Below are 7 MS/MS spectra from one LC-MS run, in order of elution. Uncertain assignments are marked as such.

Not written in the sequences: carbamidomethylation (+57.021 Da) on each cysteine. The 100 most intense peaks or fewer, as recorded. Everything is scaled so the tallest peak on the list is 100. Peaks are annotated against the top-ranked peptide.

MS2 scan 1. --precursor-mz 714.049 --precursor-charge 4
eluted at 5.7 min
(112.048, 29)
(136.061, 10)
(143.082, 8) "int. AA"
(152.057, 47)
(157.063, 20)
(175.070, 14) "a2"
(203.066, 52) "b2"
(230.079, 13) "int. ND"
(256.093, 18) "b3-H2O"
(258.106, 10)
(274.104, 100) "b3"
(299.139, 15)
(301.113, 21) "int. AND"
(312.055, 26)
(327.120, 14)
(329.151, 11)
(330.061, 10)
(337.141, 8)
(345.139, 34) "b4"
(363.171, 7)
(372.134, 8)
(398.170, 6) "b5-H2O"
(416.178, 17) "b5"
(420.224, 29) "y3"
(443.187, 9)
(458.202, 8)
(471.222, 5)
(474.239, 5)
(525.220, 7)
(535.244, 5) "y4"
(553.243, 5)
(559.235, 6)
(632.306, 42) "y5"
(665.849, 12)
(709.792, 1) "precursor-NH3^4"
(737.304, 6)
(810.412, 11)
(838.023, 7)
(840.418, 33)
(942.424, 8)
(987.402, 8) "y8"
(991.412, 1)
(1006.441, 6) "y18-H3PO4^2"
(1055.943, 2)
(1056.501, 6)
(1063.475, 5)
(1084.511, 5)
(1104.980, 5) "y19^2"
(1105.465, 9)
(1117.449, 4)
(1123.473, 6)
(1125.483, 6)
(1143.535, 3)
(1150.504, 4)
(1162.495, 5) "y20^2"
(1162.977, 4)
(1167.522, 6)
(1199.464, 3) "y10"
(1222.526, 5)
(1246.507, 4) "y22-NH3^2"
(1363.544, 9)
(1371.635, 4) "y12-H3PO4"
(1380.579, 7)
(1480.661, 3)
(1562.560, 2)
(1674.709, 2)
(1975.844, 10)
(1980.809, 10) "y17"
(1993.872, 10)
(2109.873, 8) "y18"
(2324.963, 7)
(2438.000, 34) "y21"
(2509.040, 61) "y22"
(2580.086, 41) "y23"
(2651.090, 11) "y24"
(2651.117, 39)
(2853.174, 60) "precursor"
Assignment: SDAAANDVETSGEHNRPDTSS(+79.97)PDWSK (confidence 0.55); alternatively SDAAANDVETSGEHNRPDTS(+79.97)SPDWSK (confidence 0.20); alternatively SDAAANDVETSGEHNRPDT(+79.97)SSPDWSK (confidence 0.20)

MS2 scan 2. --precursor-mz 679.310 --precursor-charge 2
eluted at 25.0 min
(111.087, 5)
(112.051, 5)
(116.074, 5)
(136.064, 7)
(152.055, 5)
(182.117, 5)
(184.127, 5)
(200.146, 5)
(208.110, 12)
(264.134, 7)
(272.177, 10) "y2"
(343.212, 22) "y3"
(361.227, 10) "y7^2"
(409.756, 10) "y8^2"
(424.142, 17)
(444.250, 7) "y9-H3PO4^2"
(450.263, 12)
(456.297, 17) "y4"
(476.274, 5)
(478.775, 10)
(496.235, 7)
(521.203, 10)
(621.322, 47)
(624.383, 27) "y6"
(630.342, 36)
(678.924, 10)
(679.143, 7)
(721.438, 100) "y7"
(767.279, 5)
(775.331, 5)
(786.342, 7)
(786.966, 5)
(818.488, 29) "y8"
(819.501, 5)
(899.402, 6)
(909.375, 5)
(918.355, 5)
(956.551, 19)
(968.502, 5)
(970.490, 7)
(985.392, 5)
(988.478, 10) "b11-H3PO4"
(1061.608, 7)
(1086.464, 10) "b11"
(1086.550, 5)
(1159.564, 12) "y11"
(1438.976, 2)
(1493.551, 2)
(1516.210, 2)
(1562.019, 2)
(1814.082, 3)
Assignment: (-17.03)-QSSSS(+79.97)PPPALAPR (confidence 0.70); alternatively (-17.03)-QSSS(+79.97)SPPPALAPR (confidence 0.25)

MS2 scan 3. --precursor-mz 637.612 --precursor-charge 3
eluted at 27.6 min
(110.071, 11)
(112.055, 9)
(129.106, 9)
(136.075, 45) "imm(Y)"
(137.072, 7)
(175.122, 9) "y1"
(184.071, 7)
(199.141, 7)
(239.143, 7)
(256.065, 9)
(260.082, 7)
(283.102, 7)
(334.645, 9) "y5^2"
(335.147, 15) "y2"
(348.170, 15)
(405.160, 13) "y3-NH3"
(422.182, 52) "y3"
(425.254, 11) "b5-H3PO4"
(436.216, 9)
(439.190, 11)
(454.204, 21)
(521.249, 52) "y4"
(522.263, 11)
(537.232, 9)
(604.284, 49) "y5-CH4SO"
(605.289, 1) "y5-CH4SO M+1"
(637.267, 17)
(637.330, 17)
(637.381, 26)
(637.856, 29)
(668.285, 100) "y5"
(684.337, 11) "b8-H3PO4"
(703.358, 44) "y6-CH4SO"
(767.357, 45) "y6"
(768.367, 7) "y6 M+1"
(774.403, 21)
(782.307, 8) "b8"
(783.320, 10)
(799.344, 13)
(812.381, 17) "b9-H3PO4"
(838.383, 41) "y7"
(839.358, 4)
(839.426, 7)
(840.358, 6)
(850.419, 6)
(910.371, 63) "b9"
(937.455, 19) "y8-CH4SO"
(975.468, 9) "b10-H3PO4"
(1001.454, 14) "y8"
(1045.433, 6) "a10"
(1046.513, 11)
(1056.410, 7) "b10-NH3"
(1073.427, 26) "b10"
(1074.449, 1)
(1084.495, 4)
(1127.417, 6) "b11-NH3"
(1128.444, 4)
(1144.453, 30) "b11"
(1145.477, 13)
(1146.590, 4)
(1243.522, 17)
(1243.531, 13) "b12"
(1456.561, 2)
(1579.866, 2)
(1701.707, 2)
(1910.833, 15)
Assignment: KGS(+79.97)GLSGDQYAVM(+15.99)VSCR (confidence 0.55); alternatively KGSGLS(+79.97)GDQYAVM(+15.99)VSCR (confidence 0.45)

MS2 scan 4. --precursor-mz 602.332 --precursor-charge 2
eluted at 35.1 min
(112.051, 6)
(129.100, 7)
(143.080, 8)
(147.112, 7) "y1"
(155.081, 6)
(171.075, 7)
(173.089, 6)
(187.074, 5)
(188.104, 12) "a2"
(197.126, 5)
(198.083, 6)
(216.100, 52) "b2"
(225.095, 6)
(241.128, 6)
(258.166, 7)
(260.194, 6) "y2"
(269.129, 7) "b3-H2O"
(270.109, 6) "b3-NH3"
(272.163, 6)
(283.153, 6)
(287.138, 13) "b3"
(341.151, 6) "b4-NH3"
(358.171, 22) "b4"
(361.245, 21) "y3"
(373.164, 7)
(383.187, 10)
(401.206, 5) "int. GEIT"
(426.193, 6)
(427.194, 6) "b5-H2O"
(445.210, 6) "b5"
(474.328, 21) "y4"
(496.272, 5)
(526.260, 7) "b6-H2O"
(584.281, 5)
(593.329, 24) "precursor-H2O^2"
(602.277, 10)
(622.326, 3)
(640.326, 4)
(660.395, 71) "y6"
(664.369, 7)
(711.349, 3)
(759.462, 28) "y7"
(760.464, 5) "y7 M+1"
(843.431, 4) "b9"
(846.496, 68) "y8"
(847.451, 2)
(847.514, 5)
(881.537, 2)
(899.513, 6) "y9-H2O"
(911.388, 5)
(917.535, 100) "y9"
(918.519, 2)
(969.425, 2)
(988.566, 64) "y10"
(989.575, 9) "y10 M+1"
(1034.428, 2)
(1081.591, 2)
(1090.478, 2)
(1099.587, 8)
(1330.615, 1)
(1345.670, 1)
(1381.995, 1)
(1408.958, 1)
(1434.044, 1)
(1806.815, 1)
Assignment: NTAASVGEITLK (confidence 0.99)
PTMs: none
Formula: C51H90N14O19
Calculated mass: 1202.6507 Da

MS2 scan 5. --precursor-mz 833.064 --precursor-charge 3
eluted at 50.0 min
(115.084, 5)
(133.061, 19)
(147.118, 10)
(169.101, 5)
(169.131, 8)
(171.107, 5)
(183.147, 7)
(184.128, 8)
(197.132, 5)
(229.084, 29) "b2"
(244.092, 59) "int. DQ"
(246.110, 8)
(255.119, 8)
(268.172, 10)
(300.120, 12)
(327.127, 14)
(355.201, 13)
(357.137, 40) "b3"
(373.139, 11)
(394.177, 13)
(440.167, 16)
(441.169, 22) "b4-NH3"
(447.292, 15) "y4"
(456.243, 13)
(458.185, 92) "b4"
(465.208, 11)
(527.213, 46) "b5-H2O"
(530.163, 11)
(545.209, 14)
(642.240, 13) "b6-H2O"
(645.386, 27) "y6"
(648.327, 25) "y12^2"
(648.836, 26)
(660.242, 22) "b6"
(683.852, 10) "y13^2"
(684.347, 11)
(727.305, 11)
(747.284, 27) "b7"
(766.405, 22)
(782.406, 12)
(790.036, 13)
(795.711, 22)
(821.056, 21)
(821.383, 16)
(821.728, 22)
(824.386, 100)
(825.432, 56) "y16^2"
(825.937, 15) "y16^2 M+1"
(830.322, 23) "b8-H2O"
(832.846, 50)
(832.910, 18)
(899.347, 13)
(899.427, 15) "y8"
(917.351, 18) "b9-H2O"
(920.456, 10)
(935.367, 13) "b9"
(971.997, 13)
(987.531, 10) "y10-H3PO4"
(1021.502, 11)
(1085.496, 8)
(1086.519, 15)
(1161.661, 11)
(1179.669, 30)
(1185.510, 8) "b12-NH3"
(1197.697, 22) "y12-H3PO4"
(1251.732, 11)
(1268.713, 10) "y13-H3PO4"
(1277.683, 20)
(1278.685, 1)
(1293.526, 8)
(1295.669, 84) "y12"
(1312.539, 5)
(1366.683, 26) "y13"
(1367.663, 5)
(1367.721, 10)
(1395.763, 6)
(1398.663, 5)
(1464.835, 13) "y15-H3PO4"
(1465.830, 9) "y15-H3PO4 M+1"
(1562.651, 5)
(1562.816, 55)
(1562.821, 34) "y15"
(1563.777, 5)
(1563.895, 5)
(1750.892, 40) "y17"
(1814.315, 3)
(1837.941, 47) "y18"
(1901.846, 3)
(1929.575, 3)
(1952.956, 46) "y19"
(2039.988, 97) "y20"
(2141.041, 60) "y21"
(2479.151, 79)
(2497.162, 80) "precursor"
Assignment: (+42.01)-ADQTSDSTSPVAPLSVSS(+79.97)PTATKK (confidence 0.60); alternatively (+42.01)-ADQTSDSTSPVAPLSVS(+79.97)SPTATKK (confidence 0.35)

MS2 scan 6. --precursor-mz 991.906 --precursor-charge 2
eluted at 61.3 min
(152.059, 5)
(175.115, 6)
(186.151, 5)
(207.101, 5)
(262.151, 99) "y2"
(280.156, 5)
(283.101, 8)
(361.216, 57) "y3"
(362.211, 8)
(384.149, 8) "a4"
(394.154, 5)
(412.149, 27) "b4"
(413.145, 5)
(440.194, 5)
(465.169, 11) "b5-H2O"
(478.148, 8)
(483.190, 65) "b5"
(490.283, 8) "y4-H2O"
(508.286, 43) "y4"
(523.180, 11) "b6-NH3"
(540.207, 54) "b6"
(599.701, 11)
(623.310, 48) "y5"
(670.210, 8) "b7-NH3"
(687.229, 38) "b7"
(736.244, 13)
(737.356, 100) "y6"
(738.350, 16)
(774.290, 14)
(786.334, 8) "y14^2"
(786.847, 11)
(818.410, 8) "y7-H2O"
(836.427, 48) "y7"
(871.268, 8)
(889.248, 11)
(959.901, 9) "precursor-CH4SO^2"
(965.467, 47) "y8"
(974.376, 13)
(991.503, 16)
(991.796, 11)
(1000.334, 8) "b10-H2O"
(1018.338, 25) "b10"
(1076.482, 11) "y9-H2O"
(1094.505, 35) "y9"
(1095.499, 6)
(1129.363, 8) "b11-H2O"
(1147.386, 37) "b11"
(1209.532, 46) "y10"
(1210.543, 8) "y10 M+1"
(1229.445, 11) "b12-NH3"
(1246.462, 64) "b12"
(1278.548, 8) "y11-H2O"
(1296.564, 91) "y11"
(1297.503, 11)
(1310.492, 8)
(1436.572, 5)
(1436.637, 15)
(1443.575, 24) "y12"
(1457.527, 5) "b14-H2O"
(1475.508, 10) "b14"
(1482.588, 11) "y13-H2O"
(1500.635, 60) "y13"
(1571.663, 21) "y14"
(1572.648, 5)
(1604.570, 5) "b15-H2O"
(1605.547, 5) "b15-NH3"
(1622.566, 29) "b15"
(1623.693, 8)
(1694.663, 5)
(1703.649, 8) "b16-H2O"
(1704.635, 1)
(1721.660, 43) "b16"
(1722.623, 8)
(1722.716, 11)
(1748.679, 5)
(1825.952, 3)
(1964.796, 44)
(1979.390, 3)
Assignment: (-17.03)-QDGQAGM(+15.99)SDEEVNDFVSR (confidence 0.99)
PTMs: cyclisation to pyroglutamate on the N-terminus and oxidation on M7
Formula: C79H119N23O35S
Calculated mass: 1981.7960 Da

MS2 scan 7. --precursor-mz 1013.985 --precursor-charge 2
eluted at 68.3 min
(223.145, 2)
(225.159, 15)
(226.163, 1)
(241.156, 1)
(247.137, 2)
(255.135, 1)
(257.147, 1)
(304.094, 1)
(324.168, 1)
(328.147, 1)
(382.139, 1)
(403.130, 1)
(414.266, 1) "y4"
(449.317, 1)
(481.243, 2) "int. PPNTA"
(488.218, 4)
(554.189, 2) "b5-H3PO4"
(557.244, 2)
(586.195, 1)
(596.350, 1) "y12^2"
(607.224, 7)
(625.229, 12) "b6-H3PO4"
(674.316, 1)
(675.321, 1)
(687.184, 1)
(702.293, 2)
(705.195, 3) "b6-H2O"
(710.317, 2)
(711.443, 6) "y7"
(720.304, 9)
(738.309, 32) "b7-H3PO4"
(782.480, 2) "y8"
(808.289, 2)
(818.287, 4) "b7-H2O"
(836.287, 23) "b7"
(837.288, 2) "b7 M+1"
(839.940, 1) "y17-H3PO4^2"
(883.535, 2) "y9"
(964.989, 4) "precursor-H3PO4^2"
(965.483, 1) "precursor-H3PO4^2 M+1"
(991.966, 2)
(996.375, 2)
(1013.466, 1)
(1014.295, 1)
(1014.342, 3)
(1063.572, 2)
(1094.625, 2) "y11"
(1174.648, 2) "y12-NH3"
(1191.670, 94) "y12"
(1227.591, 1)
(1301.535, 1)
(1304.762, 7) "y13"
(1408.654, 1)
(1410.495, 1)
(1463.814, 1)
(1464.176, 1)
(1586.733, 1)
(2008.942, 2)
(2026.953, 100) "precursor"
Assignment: SYSM(+15.99)S(+79.97)ALPPNTAPVTGPIK (confidence 0.40); alternatively SYS(+79.97)M(+15.99)SALPPNTAPVTGPIK (confidence 0.35); alternatively S(+79.97)YSM(+15.99)SALPPNTAPVTGPIK (confidence 0.25)

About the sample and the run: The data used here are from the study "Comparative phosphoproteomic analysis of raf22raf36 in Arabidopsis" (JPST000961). This one is from Arabidopsis thaliana. Proteins were cut into peptides with trypsin. Instrument for these spectra: TripleTOF 5600.